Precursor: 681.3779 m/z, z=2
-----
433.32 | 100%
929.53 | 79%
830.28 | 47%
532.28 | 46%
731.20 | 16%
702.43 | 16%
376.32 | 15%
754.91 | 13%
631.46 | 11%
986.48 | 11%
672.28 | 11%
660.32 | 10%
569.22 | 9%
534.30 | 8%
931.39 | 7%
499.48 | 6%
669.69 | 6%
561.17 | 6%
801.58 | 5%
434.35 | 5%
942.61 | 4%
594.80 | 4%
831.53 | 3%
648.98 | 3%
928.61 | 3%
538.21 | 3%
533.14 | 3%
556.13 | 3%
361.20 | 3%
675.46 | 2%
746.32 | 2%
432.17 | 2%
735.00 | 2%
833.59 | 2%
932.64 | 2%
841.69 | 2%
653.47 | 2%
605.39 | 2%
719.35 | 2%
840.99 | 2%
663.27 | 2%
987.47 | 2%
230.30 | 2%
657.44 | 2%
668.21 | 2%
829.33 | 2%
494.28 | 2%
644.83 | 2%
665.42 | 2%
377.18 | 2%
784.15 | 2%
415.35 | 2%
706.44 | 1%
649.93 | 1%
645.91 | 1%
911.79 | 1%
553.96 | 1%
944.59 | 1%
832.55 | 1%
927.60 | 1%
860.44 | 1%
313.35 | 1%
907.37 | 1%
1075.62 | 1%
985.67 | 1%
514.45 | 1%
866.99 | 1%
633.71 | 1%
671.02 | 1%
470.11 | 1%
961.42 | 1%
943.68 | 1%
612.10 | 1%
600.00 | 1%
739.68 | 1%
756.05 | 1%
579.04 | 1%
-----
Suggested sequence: [Acetyl]-MINC[Carbamidomethyl]VAVVGK[TMT6plex] - 99%
Modified residues: acetylation on the N-terminus, carbamidomethylation on C4 and a TMT 6/10/11-plex tag on K10 | Precursor mass error: +0.2 ppm | Intensity explained: 73% | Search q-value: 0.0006 | From protein: Trafficking protein particle complex subunit 2-like protein (PAPYR_3611, A0ABQ8UP46) | Residues: 1-10 | Measured neutral mass: 1360.741 Da | Stretches of unproven order: I2-C4
Peaks accounted for: y2 433.32; b8 929.53; b7 830.28; y3 532.28; b6 731.20; y5 702.43; y1 376.32; y4 631.46; b9 986.48; precursor-H2O++ 672.28; b5 660.32; b4 561.17; y6 801.58; y2 isotope 434.35; y9++ 594.80; b9 isotope 987.47; y1 isotope 377.18

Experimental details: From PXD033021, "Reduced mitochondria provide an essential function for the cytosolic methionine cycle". The sample originates from Paratrimastix pyriformis. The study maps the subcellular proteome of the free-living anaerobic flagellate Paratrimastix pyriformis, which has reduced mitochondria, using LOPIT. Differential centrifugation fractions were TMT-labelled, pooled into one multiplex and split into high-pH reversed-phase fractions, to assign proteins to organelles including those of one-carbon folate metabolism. The sample: material: cells; tmt channels: differential centrifugation subcellular fractions (LOPIT). The proteins had been digested by trypsin. The spectra come from Orbitrap Fusion, and fragmentation was by CID. Fragment tolerance: 0.5 m/z.